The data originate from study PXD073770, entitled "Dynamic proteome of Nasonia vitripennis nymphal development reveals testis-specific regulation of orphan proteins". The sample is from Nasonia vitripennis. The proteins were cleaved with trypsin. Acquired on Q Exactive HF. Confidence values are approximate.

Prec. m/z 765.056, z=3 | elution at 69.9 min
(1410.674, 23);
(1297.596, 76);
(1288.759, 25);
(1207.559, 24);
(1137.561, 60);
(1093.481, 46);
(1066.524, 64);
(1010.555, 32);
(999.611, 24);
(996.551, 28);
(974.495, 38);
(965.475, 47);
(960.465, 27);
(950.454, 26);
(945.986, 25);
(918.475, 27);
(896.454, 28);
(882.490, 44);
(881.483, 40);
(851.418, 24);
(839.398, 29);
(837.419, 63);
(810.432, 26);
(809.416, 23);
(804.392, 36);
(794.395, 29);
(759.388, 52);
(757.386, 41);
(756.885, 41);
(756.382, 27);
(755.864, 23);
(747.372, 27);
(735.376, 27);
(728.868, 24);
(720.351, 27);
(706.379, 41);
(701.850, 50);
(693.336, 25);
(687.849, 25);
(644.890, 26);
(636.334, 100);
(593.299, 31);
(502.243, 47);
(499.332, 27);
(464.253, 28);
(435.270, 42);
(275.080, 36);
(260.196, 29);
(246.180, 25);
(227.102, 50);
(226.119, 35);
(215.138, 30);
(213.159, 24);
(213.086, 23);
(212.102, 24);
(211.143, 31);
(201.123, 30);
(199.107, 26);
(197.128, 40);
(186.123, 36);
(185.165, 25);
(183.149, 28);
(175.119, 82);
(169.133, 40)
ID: C(cam)NKVGKPVIC(cam)ATQMLESMVK
Probability correct: 0.99
Monoisotopic mass: 2292.1462 Da
Share of listed intensity explained: 31%
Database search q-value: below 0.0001
Measured neutral mass: 2292.146 Da
Order not fixed by the main ion series: C1-N2, G5-V8, S17-M18, V19-K20
Labelled peaks: 246.180 y2, 464.253 y4, 593.299 y5, 706.379 y6, 837.419 y7, 965.475 y8, 1066.524 y9, 1137.561 y10, 1297.596 y11, 1410.674 y12, 896.454 y16++, 945.986 y17++, 275.080 b2, 502.243 b4, 728.868 b13++, 794.395 b14++, 720.351 b13-NH3++, 950.454 b17-NH3++